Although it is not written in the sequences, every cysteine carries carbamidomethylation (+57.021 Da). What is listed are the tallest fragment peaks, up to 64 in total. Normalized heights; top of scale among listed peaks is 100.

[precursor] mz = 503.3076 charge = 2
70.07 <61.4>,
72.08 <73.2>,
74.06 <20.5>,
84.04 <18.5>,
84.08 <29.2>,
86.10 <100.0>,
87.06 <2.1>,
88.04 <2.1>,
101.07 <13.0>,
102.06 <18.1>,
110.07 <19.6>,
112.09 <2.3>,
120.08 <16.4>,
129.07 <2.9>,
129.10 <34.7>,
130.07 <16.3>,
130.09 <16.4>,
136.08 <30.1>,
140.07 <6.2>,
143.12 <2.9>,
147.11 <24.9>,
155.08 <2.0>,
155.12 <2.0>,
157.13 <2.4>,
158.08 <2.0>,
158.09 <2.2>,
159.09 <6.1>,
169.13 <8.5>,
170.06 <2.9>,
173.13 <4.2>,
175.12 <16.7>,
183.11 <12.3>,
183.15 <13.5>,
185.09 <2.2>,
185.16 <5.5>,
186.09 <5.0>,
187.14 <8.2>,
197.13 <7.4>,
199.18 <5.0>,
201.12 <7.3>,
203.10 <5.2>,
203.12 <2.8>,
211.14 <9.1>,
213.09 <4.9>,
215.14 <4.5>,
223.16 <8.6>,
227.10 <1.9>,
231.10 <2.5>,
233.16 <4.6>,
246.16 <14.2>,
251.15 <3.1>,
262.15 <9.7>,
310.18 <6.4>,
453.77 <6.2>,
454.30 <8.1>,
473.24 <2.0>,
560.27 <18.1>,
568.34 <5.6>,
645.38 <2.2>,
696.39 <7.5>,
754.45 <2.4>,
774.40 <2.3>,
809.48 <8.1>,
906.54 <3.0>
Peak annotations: Imm-P 70.07; Imm-V 72.08; Imm-Q-NH3 84.04; Imm-K-NH3 84.08; Imm-L/I 86.10; Imm-N 87.06; Imm-Q 101.07; y1-H2O 129.10; y1-NH3 130.09; y1 147.11; a2 169.13; internal-PL-CO 183.15; b2 197.13; internal-PL 211.14; y8^2 453.77; y4 454.30; y5 568.34; y6 696.39; y7 809.48; y8 906.54
Candidate peptides: {"VPLQNPPIK": "99%"}
Molecular formula: C47H80N12O12
Intensity explained: 59%
Backbone bonds with an ion: 6 of 8
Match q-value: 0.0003
Stretches of unproven order: P6-I8

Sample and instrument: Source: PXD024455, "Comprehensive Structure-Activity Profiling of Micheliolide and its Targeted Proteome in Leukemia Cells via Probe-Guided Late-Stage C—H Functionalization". organism=Homo sapiens. The sample: strain: M9-ENL1; material: cell lysate; extract: neutravidin pull-down with biotinylated micheliolide probe. Peptides were generated by digestion with trypsin. The mass spectrometer used was Q Exactive Plus, with HCD as the fragmentation method.